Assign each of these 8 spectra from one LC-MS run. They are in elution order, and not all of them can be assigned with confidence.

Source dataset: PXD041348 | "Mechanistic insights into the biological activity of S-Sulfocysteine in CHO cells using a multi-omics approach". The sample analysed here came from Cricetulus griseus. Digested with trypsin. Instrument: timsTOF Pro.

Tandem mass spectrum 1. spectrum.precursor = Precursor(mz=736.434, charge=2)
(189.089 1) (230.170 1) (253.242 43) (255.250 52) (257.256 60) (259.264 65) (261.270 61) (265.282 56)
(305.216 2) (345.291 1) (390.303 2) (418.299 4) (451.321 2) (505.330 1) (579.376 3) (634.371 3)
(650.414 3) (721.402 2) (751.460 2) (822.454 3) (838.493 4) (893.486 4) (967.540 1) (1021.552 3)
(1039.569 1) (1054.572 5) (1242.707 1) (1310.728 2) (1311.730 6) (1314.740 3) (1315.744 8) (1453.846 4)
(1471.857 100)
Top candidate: (+304.21)-ISESTAQK(+304.21) - 0.90
Annotated peaks: {"305.216": "whole tag", "390.303": "a1", "418.299": "b1", "451.321": "y1", "505.330": "b2", "579.376": "y2", "634.371": "b3", "650.414": "y3", "721.402": "b4", "751.460": "y4", "822.454": "b5", "838.493": "y5", "893.486": "b6", "967.540": "y6", "1021.552": "b7", "1054.572": "y7", "1471.857": "precursor"}

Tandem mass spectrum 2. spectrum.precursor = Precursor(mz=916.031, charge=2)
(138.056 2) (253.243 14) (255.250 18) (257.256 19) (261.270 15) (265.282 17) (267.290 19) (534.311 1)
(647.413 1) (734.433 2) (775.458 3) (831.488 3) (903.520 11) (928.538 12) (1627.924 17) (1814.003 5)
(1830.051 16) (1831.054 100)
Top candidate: (+304.21)-TQLQQPPPGEK(+304.21) - 0.90
Annotated peaks: {"534.311": "b2", "647.413": "b3", "734.433": "y4", "775.458": "b4", "831.488": "y5", "903.520": "b5", "928.538": "y6", "1831.054": "precursor"}

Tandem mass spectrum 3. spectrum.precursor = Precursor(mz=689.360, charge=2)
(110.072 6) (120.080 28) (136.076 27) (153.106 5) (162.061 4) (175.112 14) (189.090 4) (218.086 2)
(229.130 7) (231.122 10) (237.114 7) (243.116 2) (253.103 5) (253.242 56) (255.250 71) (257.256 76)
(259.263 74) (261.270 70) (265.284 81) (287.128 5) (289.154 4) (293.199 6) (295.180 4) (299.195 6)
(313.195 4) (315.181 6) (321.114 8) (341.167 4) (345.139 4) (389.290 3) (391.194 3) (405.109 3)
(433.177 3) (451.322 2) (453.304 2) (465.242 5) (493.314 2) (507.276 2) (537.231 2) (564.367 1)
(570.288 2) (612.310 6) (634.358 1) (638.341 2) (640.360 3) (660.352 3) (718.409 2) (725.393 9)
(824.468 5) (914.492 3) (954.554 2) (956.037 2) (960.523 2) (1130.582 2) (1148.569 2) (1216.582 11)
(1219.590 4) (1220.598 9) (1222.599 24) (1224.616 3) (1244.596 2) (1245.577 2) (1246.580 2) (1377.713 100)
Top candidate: (+304.21)-C(+57.02)FLVYSER - 0.90
Annotated peaks: {"120.080": "immonium F", "136.076": "immonium Y", "391.194": "y3", "465.242": "b1", "537.231": "y4-NH3", "612.310": "b2", "725.393": "b3", "824.468": "b4", "1377.713": "precursor"}

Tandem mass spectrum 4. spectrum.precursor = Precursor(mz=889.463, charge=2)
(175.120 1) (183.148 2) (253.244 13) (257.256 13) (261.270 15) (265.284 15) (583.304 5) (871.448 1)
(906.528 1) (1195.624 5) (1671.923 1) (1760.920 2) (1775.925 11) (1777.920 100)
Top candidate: (+304.21)-YDPLNPLC(+57.02)PGATR - 0.90
Annotated peaks: {"175.120": "y1", "583.304": "b2", "871.448": "y8", "1195.624": "y11", "1777.920": "precursor"}

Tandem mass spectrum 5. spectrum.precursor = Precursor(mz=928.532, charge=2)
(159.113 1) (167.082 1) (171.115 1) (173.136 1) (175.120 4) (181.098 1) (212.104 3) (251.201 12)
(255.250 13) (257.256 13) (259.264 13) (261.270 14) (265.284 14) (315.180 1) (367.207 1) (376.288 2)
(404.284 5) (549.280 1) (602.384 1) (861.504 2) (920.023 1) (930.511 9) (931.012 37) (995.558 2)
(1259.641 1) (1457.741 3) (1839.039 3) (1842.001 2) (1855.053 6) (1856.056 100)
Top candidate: (+304.21)-SLELNPNNPTAILR - 0.60
Annotated peaks: {"175.120": "y1", "861.504": "b5", "920.023": "precursor-NH3++", "995.558": "y9", "1856.056": "precursor"}

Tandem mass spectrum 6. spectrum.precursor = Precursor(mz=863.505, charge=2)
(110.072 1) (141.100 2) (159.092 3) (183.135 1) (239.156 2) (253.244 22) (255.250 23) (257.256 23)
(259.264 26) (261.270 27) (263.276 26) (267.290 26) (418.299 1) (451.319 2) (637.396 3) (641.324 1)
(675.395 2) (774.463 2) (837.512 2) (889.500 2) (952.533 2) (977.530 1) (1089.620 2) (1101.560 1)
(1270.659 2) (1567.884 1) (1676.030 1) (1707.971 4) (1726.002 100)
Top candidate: (+304.21)-LQEVDSLWK(+304.21) - 0.90
Annotated peaks: {"159.092": "immonium W", "418.299": "b1", "451.319": "y1", "637.396": "y2", "675.395": "b3", "774.463": "b4", "837.512": "y4", "889.500": "b5", "952.533": "y5", "1089.620": "b7", "1726.002": "precursor"}

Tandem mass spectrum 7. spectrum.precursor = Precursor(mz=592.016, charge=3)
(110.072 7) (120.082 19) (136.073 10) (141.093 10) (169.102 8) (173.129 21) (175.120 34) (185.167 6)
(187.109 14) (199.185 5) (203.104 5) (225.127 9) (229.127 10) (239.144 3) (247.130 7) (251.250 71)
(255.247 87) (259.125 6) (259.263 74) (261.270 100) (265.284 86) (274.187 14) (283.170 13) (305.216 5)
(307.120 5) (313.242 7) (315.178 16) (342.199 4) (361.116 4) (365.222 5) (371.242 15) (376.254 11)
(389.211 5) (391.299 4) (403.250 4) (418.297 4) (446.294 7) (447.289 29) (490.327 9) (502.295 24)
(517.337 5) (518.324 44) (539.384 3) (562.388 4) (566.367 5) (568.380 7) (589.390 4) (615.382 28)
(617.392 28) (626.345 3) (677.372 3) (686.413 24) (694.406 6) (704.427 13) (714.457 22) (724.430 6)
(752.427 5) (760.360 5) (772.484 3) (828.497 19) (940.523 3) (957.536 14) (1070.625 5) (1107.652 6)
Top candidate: (+304.21)-AAAVSLENVLLDVR - 0.99
Annotated peaks: {"175.120": "y1", "274.187": "y2", "305.216": "whole tag", "376.254": "b1", "389.211": "y3", "447.289": "b2", "490.327": "a3", "502.295": "y4", "518.324": "b3", "615.382": "y5", "617.392": "b4", "686.413": "b5-H2O", "704.427": "b5", "714.457": "y6", "828.497": "y7", "940.523": "y8-NH3", "957.536": "y8", "1070.625": "y9"}

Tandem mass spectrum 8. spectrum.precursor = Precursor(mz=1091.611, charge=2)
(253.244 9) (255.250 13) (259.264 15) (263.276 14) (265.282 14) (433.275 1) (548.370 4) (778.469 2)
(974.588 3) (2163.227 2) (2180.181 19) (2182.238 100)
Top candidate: (+304.21)-QLWTFDLPVTEPK(+304.21) - 0.90
Annotated peaks: {"433.275": "b1", "548.370": "y2", "778.469": "y4", "974.588": "y6", "2182.238": "precursor"}